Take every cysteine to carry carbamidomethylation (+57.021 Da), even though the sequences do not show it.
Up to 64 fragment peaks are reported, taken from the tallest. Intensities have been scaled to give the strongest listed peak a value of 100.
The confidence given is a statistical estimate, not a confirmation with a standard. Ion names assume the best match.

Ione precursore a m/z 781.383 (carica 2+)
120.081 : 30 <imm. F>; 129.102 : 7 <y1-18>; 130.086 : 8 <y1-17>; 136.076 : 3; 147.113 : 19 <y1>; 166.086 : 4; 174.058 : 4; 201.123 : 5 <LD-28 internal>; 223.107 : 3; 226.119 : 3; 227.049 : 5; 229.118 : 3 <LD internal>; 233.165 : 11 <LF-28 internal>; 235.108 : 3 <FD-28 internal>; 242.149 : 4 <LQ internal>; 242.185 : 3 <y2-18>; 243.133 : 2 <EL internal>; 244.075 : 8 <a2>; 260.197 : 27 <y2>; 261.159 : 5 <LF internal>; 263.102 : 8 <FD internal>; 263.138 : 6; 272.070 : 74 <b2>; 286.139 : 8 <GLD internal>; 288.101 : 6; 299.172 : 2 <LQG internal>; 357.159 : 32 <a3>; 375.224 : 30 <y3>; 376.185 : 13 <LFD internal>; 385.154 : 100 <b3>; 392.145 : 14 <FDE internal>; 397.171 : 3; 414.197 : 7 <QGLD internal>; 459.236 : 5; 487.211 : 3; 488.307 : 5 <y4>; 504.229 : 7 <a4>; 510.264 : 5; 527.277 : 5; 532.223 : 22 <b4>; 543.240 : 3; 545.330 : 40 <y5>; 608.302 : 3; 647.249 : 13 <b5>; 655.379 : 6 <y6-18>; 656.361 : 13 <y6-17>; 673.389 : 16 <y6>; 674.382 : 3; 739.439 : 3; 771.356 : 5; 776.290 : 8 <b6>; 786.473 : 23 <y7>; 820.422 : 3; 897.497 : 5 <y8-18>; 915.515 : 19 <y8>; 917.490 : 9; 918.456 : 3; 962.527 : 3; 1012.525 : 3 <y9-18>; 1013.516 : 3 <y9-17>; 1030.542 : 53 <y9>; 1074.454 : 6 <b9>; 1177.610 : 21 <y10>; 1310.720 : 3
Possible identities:
  CQ(-nh3)LFDELQGLDIK (confidence 0.75)
Observed mass: 1560.751 Da

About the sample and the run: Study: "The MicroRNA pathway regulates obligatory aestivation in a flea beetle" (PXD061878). The sample analysed here came from Psylliodes chrysocephalus. Recorded for this sample: material: whole body, adult females (pool of 4). Proteolysis was carried out with trypsin. Recorded with HCD fragmentation (instrument: Q Exactive).